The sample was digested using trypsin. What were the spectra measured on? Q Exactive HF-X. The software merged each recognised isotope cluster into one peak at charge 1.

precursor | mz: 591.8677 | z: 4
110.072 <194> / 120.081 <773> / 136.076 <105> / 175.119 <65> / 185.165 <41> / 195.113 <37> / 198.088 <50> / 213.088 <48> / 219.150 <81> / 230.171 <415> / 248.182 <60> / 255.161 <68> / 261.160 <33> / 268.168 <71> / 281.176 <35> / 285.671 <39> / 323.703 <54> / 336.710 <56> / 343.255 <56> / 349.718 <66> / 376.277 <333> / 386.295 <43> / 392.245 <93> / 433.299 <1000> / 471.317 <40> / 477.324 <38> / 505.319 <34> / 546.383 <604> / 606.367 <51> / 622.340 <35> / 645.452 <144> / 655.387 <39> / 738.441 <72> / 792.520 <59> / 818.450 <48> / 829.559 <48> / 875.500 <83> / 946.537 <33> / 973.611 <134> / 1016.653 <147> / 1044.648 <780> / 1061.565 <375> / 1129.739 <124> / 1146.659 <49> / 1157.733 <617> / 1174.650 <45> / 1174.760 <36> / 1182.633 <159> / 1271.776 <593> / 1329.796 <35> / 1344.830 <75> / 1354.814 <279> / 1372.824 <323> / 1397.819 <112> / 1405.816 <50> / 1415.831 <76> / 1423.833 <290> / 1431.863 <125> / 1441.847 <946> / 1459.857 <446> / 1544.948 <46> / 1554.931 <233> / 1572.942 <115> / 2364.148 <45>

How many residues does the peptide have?
Its length is 16 residues.

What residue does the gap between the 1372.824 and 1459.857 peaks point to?
The gap equals 87.033 and corresponds to serine (S), which has a residue mass of 87.032.

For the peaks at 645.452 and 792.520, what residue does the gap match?
Delta = 147.068; match: phenylalanine (F) (residue mass 147.068).

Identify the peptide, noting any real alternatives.
[TMT6plex]-LK[TMT6plex]ESGAINTSLFVLGK[TMT6plex], probability 99%

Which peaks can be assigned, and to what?
F immonium = 120.081, cleaved tag = 230.171, internal LF = 261.160, b(1) = 343.255, y(1) = 376.277, y(2) = 433.299, y(3) = 546.383, y(4) = 645.452, y(5) = 792.520, b(3) = 829.559, b(5) = 973.611, a(6) = 1016.653, b(6) = 1044.648, a(7) = 1129.739, b(7) = 1157.733, b(8) = 1271.776, a(9) = 1344.830, b(9)-H2O = 1354.814, b(9) = 1372.824, a(10) = 1431.863, b(10)-H2O = 1441.847, b(10) = 1459.857, a(11) = 1544.948, b(11)-H2O = 1554.931, b(11) = 1572.942

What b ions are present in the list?
b1, b3, b5, b6, b7, b8, b9, b10 and b11.

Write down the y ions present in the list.
y1, y2, y3, y4 and y5.